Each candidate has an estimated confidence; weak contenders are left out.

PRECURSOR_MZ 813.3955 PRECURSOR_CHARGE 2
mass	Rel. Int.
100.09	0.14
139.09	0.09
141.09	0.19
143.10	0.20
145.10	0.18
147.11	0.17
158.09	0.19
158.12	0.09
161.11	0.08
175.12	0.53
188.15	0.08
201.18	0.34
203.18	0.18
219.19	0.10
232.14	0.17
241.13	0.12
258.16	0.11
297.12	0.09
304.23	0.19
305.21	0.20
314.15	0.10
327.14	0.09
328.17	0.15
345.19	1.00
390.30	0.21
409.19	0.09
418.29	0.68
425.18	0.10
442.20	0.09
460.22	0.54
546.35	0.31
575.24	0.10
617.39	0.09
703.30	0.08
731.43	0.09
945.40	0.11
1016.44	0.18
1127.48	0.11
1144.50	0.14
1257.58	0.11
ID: (itraq8)-IQANQQDDSM(ox)R - 0.99
Modifications: an iTRAQ 8-plex tag on the N-terminus and oxidation on M10 | Monoisotopic mass: 1624.7782 Da | Mass error: -1.1 ppm | Intensity explained: 62% | Backbone bonds with an ion: 6 of 10 | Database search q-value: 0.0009 | Precursor neutral mass: 1624.776 Da | Order taken from the database: Q5-D8, S9-M10
Fragment matches:
| m/z | ion |
|---|---|
| 158.09 | y1-NH3 |
| 175.12 | y1 |
| 258.16 | y2-CH4SO |
| 305.21 | cleaved tag |
| 314.15 | internal QAN |
| 345.19 | y3-CH4SO |
| 390.30 | a1 |
| 409.19 | y3 |
| 418.29 | b1 |
| 442.20 | internal QANQ |
| 460.22 | y4-CH4SO |
| 546.35 | b2 |
| 575.24 | y5-CH4SO |
| 617.39 | b3 |
| 703.30 | y6-CH4SO |
| 731.43 | b4 |
| 945.40 | y8-CH4SO |
| 1016.44 | y9-CH4SO |
| 1144.50 | y10-CH4SO |

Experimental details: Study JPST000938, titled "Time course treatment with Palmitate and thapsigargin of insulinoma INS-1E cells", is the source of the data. This one is from Rattus rattus. The sample: material: INS-1E insulinoma cells; strain: INS-1E. Proteins were cut into peptides with trypsin. These are HCD spectra acquired on LTQ Orbitrap Velos.